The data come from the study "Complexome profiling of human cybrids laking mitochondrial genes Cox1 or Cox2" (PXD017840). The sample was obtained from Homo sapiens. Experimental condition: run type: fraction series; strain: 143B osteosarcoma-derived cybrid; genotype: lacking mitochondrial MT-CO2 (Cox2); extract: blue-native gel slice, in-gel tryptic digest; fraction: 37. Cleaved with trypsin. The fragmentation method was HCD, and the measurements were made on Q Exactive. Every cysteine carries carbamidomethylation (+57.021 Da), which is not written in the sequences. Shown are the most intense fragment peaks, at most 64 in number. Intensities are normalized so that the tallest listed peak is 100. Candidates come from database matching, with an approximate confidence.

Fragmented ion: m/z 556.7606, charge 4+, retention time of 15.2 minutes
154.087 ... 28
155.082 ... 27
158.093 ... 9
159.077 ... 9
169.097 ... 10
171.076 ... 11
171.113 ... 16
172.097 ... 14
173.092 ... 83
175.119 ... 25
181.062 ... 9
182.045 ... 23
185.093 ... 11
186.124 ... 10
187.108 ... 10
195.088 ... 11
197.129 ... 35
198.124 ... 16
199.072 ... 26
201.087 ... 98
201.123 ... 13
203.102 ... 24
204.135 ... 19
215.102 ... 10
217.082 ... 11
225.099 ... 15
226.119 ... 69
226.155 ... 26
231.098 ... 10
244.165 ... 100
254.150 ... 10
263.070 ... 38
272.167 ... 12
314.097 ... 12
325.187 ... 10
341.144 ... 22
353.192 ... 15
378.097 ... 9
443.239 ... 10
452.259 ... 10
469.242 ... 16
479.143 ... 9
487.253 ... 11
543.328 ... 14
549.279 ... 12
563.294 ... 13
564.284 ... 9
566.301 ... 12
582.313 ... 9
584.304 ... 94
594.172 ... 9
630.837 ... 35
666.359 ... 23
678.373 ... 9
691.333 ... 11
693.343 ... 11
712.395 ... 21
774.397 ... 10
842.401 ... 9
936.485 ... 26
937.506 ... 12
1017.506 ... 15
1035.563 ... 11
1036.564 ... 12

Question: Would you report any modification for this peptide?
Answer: Yes. Mods: oxidation on M5.

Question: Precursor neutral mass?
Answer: 2223.013 Da. Working: subtract the proton mass 1.00728 from the m/z, then multiply by 4.

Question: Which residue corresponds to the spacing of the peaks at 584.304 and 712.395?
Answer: Here the gap is 128.091, a match for lysine (K) with its residue mass of 128.095.

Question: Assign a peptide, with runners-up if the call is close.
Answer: {"AEVDM(+15.99)DTDAPQVSHKPGGEPK": "near certain"}

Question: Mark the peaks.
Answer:
155.082	int PG
169.097	int AP
173.092	a(2)
187.108	y(3)++
198.124	int PQ-CO
199.072	int DT-H2O
201.087	b(2)
215.102	int VD
217.082	int DT
225.099	int SH
226.119	int PQ
226.155	y(2)-H2O
244.165	y(2)
263.070	int DM(+15.99)
325.187	int PQV
341.144	int PGGE
353.192	int SHK
378.097	int DM(+15.99)D
452.259	int VSHK
469.242	y(5)-H2O
479.143	int DM(+15.99)DT
487.253	y(5)
549.279	int PQVSH
566.301	y(6)-H2O
582.313	y(11)++
584.304	y(6)
630.837	y(12)++
666.359	y(13)++
712.395	y(7)
774.397	y(15)++
936.485	y(9)
1035.563	y(10)
1036.564	y(10) 13C

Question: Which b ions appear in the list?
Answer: b2.